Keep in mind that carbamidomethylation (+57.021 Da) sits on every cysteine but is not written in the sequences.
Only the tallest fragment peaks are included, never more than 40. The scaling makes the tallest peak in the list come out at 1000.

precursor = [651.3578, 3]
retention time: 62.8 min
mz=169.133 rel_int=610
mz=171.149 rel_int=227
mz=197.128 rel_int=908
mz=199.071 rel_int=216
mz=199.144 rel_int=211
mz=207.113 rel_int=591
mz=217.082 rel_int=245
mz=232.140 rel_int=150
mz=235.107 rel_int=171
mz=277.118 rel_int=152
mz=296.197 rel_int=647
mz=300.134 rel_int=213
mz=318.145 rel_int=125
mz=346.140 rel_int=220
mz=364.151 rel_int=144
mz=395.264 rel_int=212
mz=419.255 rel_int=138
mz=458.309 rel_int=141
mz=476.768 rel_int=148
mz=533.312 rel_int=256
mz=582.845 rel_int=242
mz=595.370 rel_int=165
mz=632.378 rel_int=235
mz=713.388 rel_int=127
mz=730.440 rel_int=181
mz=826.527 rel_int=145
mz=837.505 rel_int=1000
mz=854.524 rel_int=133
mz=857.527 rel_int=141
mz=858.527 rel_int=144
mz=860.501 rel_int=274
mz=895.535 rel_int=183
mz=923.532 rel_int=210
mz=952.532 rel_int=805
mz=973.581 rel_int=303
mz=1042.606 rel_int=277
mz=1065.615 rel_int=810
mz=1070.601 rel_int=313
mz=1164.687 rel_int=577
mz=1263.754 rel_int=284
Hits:
1) [Acetyl]-SSFEPVVVIDGKGHLLGR, probability 99%
Formula: C88H142N24O26
Theoretical neutral mass: 1951.0527 Da
Bond coverage: 11 of 17
Organism: Madurella mycetomatis
Residues the ladder does not order: S1-S2, P5-V6, G11-G13, G17-R18
What each peak is:
169.133 int PV-28
171.149 int VV-28
197.128 int PV
199.071 b2-18
199.144 int VV
207.113 int SF-28
217.082 b2
232.140 y2
235.107 int SF
277.118 int FE
296.197 int PVV
346.140 b3-18
364.151 b3
395.264 int PVVV
419.255 y8^2+
458.309 y4
476.768 y9^2+
533.312 y10^2+
582.845 y11^2+
595.370 y5
632.378 y12^2+
730.440 y14^2+
837.505 y8
952.532 y9
1065.615 y10
1164.687 y11
1263.754 y12

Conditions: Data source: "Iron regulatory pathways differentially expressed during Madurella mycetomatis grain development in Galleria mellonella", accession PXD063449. Species: Madurella mycetomatis. Conditions of this sample: strain: MM55; material: mycelia; treatment: iron limitation; time: 7 days; medium: iron-deplete yeast nitrogen base with glucose and glutamine, pH 6.5; extract: SDS lysate, FASP tryptic digest. Enzymatic digestion was performed using trypsin. MS2 spectra: HCD, acquired on Q Exactive.